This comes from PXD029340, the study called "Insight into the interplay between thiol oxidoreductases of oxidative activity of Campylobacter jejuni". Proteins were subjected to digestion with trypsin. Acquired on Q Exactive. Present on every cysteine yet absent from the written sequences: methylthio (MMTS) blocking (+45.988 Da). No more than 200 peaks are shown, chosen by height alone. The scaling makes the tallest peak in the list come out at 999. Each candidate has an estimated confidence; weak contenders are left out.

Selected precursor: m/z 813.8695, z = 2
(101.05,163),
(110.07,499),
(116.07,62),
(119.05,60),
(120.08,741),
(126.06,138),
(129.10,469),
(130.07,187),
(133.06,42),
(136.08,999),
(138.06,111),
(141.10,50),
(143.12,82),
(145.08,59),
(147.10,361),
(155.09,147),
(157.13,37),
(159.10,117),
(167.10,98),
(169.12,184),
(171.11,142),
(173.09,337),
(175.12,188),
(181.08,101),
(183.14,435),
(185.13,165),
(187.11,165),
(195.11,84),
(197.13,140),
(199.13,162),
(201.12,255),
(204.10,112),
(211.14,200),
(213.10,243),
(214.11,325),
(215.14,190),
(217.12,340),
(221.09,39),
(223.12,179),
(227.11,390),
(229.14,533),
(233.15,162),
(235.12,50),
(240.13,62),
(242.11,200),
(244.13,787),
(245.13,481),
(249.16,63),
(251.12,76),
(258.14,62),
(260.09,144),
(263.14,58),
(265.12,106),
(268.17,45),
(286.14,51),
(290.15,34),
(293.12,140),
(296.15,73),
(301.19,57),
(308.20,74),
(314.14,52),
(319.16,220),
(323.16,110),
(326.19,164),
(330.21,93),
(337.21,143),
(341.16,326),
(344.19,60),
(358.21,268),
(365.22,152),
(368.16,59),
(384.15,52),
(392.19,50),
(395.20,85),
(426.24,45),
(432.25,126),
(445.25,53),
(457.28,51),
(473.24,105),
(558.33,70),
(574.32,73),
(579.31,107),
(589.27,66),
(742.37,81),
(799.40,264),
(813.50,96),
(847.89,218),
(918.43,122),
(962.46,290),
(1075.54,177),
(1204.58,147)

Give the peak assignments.
136.08 Y immonium, 244.13 y2-H2O, 120.08 F immonium, 962.46 y8, 799.40 y7, 319.16 y3, 1075.54 y9, 1204.58 y10, 432.25 y4, 579.31 y5, 742.37 y6, 368.16 internal-GYF, 384.15 internal-YGY, 286.14 internal-IGD

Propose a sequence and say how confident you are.
DGSYELYGYFIGDK
Posterior probability: 0.99

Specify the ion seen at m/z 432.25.
You are looking at y4 at m/z 432.25, which corresponds to the last 4 residues (IGDK), charge 1+.

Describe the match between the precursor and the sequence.
Using the theoretical m/z of 813.8698, one obtains an error of -0.3 ppm.

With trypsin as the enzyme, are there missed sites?
None present.